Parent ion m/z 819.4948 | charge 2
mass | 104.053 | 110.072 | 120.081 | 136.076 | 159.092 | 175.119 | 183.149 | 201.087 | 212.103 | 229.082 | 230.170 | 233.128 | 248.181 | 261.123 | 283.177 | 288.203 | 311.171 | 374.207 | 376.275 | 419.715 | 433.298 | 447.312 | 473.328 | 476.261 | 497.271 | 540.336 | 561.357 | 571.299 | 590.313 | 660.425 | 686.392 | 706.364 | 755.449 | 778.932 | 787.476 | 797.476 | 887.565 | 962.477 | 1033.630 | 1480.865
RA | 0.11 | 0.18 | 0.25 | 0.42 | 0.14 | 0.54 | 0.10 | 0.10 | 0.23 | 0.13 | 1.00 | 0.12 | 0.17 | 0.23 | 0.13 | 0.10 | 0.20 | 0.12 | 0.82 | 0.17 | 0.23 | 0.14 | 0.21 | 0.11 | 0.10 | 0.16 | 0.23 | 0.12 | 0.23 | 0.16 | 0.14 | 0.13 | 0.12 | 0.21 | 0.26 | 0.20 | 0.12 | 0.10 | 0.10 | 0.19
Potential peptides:
#1 [TMT6plex]-PGGVVSALITPIER, tentative, 60%
Fragment assignments:
- 175.12: y1
- 540.34: b4
- 797.48: b7
- 497.27: y4-NH3
- 230.17: cleaved tag

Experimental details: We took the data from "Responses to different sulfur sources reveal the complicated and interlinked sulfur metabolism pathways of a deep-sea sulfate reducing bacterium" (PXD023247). Species sampled: Oceanidesulfovibrio marinus. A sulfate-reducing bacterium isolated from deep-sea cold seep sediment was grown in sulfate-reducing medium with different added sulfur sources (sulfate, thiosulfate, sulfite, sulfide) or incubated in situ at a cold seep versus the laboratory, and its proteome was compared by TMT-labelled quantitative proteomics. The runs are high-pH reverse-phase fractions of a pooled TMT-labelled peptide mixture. Sample conditions: run type: fraction series; strain: CS1; material: cells. Protein cleavage by trypsin. Setup: Q Exactive Plus, HCD.